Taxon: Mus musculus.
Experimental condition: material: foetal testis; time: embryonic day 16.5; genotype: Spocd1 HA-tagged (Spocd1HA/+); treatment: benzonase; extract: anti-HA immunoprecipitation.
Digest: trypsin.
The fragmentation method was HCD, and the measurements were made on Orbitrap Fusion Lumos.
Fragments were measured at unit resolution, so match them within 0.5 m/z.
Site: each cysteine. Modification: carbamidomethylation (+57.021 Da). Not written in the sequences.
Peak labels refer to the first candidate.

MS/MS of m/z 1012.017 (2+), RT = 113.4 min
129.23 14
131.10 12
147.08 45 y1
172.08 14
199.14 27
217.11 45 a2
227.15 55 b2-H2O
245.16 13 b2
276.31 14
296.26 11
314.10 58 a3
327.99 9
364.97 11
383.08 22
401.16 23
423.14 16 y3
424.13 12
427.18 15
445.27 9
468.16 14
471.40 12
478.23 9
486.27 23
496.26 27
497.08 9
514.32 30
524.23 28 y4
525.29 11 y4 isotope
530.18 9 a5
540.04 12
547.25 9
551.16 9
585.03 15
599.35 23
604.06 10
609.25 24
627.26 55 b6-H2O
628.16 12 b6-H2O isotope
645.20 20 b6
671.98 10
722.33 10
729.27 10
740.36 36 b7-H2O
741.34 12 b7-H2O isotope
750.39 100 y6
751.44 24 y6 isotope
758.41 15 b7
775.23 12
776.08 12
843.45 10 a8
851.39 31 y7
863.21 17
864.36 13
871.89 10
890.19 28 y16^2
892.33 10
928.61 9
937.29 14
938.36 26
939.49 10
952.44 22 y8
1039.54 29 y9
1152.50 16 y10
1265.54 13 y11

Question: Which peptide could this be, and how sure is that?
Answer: MLPESSLLLSTTPETFEK
Reliability: confident, 99%

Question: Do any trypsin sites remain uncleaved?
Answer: None present.

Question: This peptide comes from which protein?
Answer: NACHT, LRR and PYD domains-containing protein 4F (Nlrp4f, Q66X05), residues 267 to 284.